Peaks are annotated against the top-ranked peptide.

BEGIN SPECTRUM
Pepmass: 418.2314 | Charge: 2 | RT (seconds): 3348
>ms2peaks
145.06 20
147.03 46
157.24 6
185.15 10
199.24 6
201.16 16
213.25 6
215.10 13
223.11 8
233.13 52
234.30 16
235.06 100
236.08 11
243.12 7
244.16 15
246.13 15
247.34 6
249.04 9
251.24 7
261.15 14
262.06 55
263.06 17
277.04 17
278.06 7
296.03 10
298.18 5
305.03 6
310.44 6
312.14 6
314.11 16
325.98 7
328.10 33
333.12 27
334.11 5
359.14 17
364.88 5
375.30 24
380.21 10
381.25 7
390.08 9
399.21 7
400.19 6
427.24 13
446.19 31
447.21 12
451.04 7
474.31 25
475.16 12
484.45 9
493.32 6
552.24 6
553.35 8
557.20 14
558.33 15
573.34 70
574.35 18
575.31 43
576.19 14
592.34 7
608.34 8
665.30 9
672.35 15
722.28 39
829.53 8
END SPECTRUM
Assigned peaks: 147.03 is y1 +K; 262.06 is y2 +D; 333.12 is y3 +A; 446.19 is y4 +L; 575.31 is y5 +E; 722.28 is y6 +F; 261.15 is b2 +LF; 390.08 is b3 +E; 243.12 is b2-H2O; 233.13 is a2; 447.21 is y4+i; 576.19 is y5+i
Assignment: LFELADK
Probability correct: 0.99
Other possibilities: n/a
Modifications: none | Backbone bonds with an ion: 6 of 6 | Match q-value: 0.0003 | Species: Filifactor alocis | Neutral mass: 834.448 Da | Residues the ladder does not order: none

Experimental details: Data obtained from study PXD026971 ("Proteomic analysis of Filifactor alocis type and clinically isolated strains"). The sample was taken from Filifactor alocis. Sample details: material: cells; medium: fastidious anaerobe agar; time: 3 days; extract: tryptic digest (PreOmics iST). The digestion used trypsin. Spectra from Orbitrap Fusion, fragmentation method HCD. Low-resolution MS/MS; allow 0.5 m/z on fragment masses.